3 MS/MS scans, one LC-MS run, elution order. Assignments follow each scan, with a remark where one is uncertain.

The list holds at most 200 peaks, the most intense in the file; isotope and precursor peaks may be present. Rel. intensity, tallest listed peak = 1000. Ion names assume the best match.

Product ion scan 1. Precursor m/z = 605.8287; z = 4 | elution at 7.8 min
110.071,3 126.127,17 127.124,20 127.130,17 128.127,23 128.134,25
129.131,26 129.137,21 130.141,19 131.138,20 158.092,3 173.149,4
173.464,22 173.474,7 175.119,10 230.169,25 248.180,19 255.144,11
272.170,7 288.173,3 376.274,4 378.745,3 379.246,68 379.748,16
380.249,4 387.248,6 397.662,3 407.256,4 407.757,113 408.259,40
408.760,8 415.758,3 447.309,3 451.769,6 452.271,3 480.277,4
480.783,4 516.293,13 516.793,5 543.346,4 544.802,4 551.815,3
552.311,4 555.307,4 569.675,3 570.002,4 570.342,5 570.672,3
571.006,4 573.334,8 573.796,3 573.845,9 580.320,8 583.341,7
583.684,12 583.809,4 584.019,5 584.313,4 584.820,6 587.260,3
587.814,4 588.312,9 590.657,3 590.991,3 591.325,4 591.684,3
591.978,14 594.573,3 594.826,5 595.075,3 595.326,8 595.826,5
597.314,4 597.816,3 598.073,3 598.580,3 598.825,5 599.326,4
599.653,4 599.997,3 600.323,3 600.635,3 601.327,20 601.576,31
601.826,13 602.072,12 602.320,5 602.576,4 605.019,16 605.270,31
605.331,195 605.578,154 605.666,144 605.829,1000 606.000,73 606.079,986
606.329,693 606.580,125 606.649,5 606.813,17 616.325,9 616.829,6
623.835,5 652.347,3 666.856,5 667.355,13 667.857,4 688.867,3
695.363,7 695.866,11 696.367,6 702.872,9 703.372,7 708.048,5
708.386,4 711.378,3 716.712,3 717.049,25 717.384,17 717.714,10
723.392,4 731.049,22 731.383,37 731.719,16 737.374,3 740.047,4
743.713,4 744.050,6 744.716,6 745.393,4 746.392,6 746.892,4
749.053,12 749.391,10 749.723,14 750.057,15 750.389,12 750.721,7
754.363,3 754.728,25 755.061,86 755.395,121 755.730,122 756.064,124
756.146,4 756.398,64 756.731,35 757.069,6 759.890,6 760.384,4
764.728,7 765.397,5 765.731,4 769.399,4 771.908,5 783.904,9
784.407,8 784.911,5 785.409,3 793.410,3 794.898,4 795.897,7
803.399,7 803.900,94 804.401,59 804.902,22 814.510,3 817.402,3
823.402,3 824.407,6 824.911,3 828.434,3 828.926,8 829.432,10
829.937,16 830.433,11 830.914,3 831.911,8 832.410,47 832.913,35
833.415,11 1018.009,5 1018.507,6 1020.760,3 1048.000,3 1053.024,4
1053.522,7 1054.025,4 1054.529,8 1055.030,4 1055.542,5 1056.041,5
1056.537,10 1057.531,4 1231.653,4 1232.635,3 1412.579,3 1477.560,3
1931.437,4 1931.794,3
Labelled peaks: 126.127 [tag reporter]; 127.124 [tag reporter]; 127.130 [tag reporter]; 128.127 [tag reporter]; 128.134 [tag reporter]; 129.131 [tag reporter]; 129.137 [tag reporter]; 130.141 [tag reporter]; 131.138 [tag reporter]; 158.092 [y1-NH3]; 175.119 [y1]; 230.169 [tag ion]; 255.144 [y2-NH3]; 272.170 [y2]; 379.246 [y5^2]; 379.748 [y5^2 M+1]; 380.249 [y5^2 M+2]; 387.248 [b3^2]; 451.769 [b4^2]; 452.271 [b4^2 M+1]; 516.293 [b5^2]; 516.793 [b5^2 M+1]; 551.815 [b6^2]; 587.814 [y9^2]; 595.326 [b7^2]; 595.826 [b7^2 M+1]; 601.327 [precursor-H2O^4]; 601.576 [precursor-NH3^4]; 601.826 [precursor-NH3^4 M+1]; 602.072 [precursor-NH3^4 M+2]; 602.320 [precursor-NH3^4 M+3]; 605.829 [precursor^4]; 606.079 [precursor^4 M+1]; 606.329 [precursor^4 M+2]; 606.580 [precursor^4 M+3]; 616.325 [y10^2]; 616.829 [y10^2 M+1]; 623.835 [b8^2]; 667.355 [b9^2]; 667.857 [b9^2 M+1]; 695.363 [y12^2]; 695.866 [y12^2 M+1]; 696.367 [y12^2 M+2]; 702.872 [b10^2]; 703.372 [b10^2 M+1]; 717.049 [b15^3]; 717.384 [b15^3 M+1]; 717.714 [b15^3 M+2]; 737.374 [b11-H2O^2]; 745.393 [internal-K(+229.16)EEE]; 746.392 [b11^2]; 746.892 [b11^2 M+1]; 759.890 [y13^2]; 823.402 [b12-H2O^2]; 824.407 [y14^2]; 824.911 [y14^2 M+1]; 832.410 [b12^2]; 832.913 [b12^2 M+1]; 833.415 [b12^2 M+2]; 1231.653 [y10]
Rank 1: (+229.16)-GK(+229.16)EEEASGSASD(+57.02)AGK(+229.16)PR
Estimated confidence: 0.30
Other candidates: (+229.16)-GK(+229.16)EEE(+57.02)ASGSASDAGK(+229.16)PR, probability 0.15; something unlisted, probability 0.55
The doubt is over which residue is modified.
Precursor neutral mass: 2419.286 Da

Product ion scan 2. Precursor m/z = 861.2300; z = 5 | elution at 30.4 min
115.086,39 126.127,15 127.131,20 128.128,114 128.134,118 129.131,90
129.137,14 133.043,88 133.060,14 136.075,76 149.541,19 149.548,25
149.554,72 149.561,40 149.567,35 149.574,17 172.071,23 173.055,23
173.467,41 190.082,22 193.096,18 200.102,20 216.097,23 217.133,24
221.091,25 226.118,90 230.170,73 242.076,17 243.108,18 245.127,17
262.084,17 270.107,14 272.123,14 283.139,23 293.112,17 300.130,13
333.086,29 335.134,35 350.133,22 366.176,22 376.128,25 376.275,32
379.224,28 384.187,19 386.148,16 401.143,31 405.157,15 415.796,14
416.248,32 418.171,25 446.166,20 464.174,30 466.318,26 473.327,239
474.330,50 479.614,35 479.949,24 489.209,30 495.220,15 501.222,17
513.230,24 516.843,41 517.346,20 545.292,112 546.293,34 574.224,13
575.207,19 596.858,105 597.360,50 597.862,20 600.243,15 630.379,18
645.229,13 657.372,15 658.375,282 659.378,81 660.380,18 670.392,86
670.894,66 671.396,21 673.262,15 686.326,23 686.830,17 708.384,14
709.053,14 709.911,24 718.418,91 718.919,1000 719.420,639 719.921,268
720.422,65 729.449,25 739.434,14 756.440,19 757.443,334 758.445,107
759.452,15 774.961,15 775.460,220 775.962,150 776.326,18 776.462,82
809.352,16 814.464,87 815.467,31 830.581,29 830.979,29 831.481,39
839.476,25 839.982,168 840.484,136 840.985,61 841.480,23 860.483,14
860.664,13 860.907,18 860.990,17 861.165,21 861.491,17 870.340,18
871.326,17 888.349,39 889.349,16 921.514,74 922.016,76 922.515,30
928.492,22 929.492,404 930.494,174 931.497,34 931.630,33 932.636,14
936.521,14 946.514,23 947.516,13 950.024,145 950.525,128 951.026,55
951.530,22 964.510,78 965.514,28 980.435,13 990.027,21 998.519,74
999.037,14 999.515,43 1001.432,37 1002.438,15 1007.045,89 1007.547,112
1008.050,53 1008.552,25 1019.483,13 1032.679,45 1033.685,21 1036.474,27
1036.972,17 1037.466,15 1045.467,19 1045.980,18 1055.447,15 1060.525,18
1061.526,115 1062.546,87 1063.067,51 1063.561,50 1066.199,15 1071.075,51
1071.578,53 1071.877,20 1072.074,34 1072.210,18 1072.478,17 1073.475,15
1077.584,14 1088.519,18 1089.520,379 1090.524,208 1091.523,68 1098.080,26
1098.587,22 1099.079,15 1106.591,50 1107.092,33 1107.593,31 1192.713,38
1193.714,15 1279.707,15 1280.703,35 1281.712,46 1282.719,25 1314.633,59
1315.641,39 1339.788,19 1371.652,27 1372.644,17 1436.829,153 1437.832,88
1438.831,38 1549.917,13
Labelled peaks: 126.127 [tag reporter]; 127.131 [tag reporter]; 128.128 [tag reporter]; 128.134 [tag reporter]; 129.131 [tag reporter]; 129.137 [tag reporter]; 133.043 [imm(C(cam))]; 136.075 [imm(Y)]; 172.071 [internal-NG]; 173.055 [internal-GD]; 193.096 [internal-GY-CO]; 200.102 [internal-AQ]; 216.097 [internal-TN]; 217.133 [internal-PF-CO]; 221.091 [internal-GY]; 226.118 [internal-PQ]; 230.170 [tag ion]; 243.108 [internal-QN]; 245.127 [internal-PF]; 262.084 [internal-C(+57.02)T]; 272.123 [internal-VGD]; 283.139 [internal-PQG]; 293.112 [internal-YE]; 300.130 [internal-QNG]; 333.086 [internal-GDC(+57.02)]; 335.134 [internal-NGY]; 350.133 [internal-GYE]; 376.128 [internal-C(+57.02)TN]; 376.275 [y1]; 384.187 [internal-PQGT]; 386.148 [internal-C(+57.02)PQ]; 405.157 [internal-PFC(+57.02)]; 415.796 [y3^2]; 416.248 [b1]; 464.174 [internal-NGYE]; 466.318 [y4^2]; 473.327 [y2]; 474.330 [y2 M+1]; 479.614 [y8^3]; 479.949 [y8^3 M+1]; 489.209 [internal-C(+57.02)TNL]; 513.230 [internal-PQGTE]; 516.843 [y5^2]; 517.346 [y5^2 M+1]; 545.292 [b2]; 546.293 [b2 M+1]; 596.858 [y6^2]; 597.360 [y6^2 M+1]; 597.862 [y6^2 M+2]; 630.379 [a3]; 658.375 [b3]; 659.378 [b3 M+1]; 660.380 [b3 M+2]; 670.392 [y7^2]; 670.894 [y7^2 M+1]; 671.396 [y7^2 M+2]; 673.262 [internal-PQGTEC(+57.02)]; 709.911 [y8-H2O^2]; 718.919 [y8^2]; 719.420 [y8^2 M+1]; 719.921 [y8^2 M+2]; 720.422 [y8^2 M+3]; 729.449 [a4]; 739.434 [b4-H2O]; 757.443 [b4]; 758.445 [b4 M+1]; 759.452 [b4 M+2]; 775.460 [y9^2]; 775.962 [y9^2 M+1]; 776.462 [y9^2 M+2]; 814.464 [b5]; 815.467 [b5 M+1]; 830.581 [y3]; 830.979 [y10-H2O^2]; 831.481 [y10-H2O^2 M+1]; 839.982 [y10^2]; 840.484 [y10^2 M+1]; 840.985 [y10^2 M+2]; 841.480 [y10^2 M+3]; 921.514 [y11^2]; 922.016 [y11^2 M+1]; 922.515 [y11^2 M+2]; 929.492 [b6]; 930.494 [b6 M+1]; 931.497 [b6 M+2]; 931.630 [y4]; 932.636 [y4 M+1]; 950.024 [y12^2]; 950.525 [y12^2 M+1]; 951.026 [y12^2 M+2]; 951.530 [y12^2 M+3]; 964.510 [internal-PFC(+57.02)TTK(+229.16)]; 965.514 [internal-PFC(+57.02)TTK(+229.16) M+1]; 1007.045 [y13^2]; 1007.547 [y13^2 M+1]; 1008.050 [y13^2 M+2]; 1008.552 [y13^2 M+3]; 1032.679 [y5]; 1033.685 [y5 M+1]; 1061.526 [a7]; 1071.075 [y14^2]; 1071.578 [y14^2 M+1]; 1072.074 [y14^2 M+2]; 1089.520 [b7]; 1090.524 [b7 M+1]; 1091.523 [b7 M+2]; 1098.080 [y15-NH3^2]; 1098.587 [y15-NH3^2 M+1]; 1099.079 [y15-NH3^2 M+2]; 1106.591 [y15^2]; 1107.092 [y15^2 M+1]; 1107.593 [y15^2 M+2]; 1192.713 [y6]; 1193.714 [y6 M+1]; 1314.633 [b9]; 1315.641 [b9 M+1]; 1339.788 [y7]; 1371.652 [b10]; 1372.644 [b10 M+1]; 1436.829 [y8]; 1437.832 [y8 M+1]; 1438.831 [y8 M+2]; 1549.917 [y9]
Rank 1: (+229.16)-WELVGDC(+57.02)PQGTEC(+57.02)TNLAQNGYELPFC(+57.02)TTK(+229.16)PK(+229.16) selected as M+1
Estimated confidence: 0.95
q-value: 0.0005
Precursor neutral mass: 4301.114 Da (M+1 peak)

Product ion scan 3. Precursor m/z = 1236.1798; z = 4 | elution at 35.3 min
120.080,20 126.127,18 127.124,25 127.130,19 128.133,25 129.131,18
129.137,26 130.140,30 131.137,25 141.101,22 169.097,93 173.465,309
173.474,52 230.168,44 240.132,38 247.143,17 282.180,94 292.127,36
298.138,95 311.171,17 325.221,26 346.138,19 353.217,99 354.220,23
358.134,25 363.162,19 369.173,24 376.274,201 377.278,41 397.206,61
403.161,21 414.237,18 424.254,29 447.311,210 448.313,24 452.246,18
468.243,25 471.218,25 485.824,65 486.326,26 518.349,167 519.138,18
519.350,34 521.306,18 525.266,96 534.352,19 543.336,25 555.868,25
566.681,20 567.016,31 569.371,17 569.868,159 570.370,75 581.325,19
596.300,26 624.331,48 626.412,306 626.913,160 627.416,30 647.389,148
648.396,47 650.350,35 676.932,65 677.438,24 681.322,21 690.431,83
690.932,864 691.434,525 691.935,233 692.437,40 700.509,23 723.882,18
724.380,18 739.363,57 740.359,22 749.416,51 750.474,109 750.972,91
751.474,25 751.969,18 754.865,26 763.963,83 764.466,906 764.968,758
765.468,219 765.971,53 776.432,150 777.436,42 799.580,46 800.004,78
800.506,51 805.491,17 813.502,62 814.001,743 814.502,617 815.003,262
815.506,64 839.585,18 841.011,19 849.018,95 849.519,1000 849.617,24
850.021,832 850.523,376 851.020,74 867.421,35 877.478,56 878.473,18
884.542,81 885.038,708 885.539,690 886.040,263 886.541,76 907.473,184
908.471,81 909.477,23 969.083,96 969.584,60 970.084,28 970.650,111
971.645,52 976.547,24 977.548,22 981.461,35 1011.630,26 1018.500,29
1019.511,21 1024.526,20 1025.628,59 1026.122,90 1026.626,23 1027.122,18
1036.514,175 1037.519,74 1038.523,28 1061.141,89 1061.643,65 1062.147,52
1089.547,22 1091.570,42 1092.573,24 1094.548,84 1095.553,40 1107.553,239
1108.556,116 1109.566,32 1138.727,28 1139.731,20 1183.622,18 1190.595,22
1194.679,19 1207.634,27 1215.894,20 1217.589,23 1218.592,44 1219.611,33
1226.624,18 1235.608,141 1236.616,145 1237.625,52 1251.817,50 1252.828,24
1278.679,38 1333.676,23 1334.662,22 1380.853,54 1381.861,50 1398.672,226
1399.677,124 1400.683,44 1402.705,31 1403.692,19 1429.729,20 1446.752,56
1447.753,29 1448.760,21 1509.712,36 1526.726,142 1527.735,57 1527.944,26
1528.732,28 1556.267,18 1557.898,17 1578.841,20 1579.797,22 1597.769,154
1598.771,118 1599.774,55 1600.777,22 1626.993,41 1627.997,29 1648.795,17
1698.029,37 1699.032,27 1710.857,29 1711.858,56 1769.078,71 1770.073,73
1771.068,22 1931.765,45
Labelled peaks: 120.080 [imm(F)]; 126.127 [tag reporter]; 127.124 [tag reporter]; 127.130 [tag reporter]; 128.133 [tag reporter]; 129.131 [tag reporter]; 129.137 [tag reporter]; 130.140 [tag reporter]; 131.137 [tag reporter]; 141.101 [internal-PA-CO]; 169.097 [internal-PA]; 230.168 [tag ion]; 240.132 [internal-AAP]; 247.143 [internal-FV]; 282.180 [internal-PAL]; 292.127 [internal-QY]; 311.171 [internal-AAPA]; 353.217 [internal-APAL]; 354.220 [internal-APAL M+1]; 358.134 [internal-DQN]; 363.162 [internal-AQY]; 376.274 [y1]; 377.278 [y1 M+1]; 447.311 [y2]; 448.313 [y2 M+1]; 471.218 [internal-QVDQ]; 485.824 [b5^2]; 486.326 [b5^2 M+1]; 518.349 [y3]; 519.350 [y3 M+1]; 534.352 [b6^2]; 569.868 [b7^2]; 570.370 [b7^2 M+1]; 626.412 [b8^2]; 626.913 [b8^2 M+1]; 627.416 [b8^2 M+2]; 647.389 [y4]; 648.396 [y4 M+1]; 690.932 [b9^2]; 691.434 [b9^2 M+1]; 691.935 [b9^2 M+2]; 692.437 [b9^2 M+3]; 700.509 [b2]; 754.865 [y11-H2O^2]; 764.466 [b10^2]; 764.968 [b10^2 M+1]; 765.468 [b10^2 M+2]; 765.971 [b10^2 M+3]; 776.432 [y5]; 777.436 [y5 M+1]; 799.580 [b3]; 805.491 [b11-NH3^2]; 814.001 [b11^2]; 814.502 [b11^2 M+1]; 815.003 [b11^2 M+2]; 815.506 [b11^2 M+3]; 841.011 [b12-NH3^2]; 849.519 [b12^2]; 850.021 [b12^2 M+1]; 850.523 [b12^2 M+2]; 851.020 [b12^2 M+3]; 885.038 [b13^2]; 885.539 [b13^2 M+1]; 886.040 [b13^2 M+2]; 886.541 [b13^2 M+3]; 907.473 [y6]; 908.471 [y6 M+1]; 909.477 [y6 M+2]; 969.083 [b15^2]; 969.584 [b15^2 M+1]; 970.084 [b15^2 M+2]; 970.650 [b5]; 971.645 [b5 M+1]; 1018.500 [y7-H2O]; 1019.511 [y7-H2O M+1]; 1024.526 [y16-H2O^2]; 1025.628 [b16^2]; 1026.122 [b16^2 M+1]; 1026.626 [b16^2 M+2]; 1027.122 [b16^2 M+3]; 1036.514 [y7]; 1037.519 [y7 M+1]; 1038.523 [y7 M+2]; 1061.141 [b17^2]; 1061.643 [b17^2 M+1]; 1062.147 [b17^2 M+2]; 1089.547 [y8-H2O]; 1107.553 [y8]; 1108.556 [y8 M+1]; 1109.566 [y8 M+2]; 1138.727 [b7]; 1139.731 [b7 M+1]; 1217.589 [y9-H2O]; 1218.592 [y9-NH3]; 1251.817 [b8]; 1252.828 [b8 M+1]; 1380.853 [b9]; 1381.861 [b9 M+1]; 1398.672 [y10]; 1399.677 [y10 M+1]; 1400.683 [y10 M+2]; 1509.712 [y11-NH3]; 1526.726 [y11]; 1527.735 [y11 M+1]; 1528.732 [y11 M+2]; 1597.769 [y12]; 1598.771 [y12 M+1]; 1599.774 [y12 M+2]; 1600.777 [y12 M+3]; 1626.993 [b11]; 1627.997 [b11 M+1]; 1698.029 [b12]; 1699.032 [b12 M+1]; 1710.857 [y13]; 1711.858 [y13 M+1]; 1769.078 [b13]; 1770.073 [b13 M+1]; 1771.068 [b13 M+2]
Rank 1: (+229.16)-K(+229.16)LVGNPALEFVAAPALAP(+15.99)AEVQVDQNLLAQYQAEMEEAAK(+229.16) selected as M+1
Estimated confidence: 0.90
Precursor neutral mass: 4940.690 Da (M+1 peak)

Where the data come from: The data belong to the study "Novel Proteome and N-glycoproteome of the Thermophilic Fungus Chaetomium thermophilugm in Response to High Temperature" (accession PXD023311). The sample was sourced from Thermochaetoides thermophila. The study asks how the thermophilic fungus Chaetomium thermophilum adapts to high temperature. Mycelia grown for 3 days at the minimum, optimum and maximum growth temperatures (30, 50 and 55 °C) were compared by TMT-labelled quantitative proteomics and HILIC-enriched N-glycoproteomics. Conditions of this sample: strain: CGMCC 3.17990; material: mycelium; medium: CCM medium; time: 3 days growth; temperature: 30, 50 and 55 °C mixed in one TMT set; fraction: 7. The peptides come from proteins digested with trypsin. Instrument = Q Exactive Plus; fragmentation = HCD.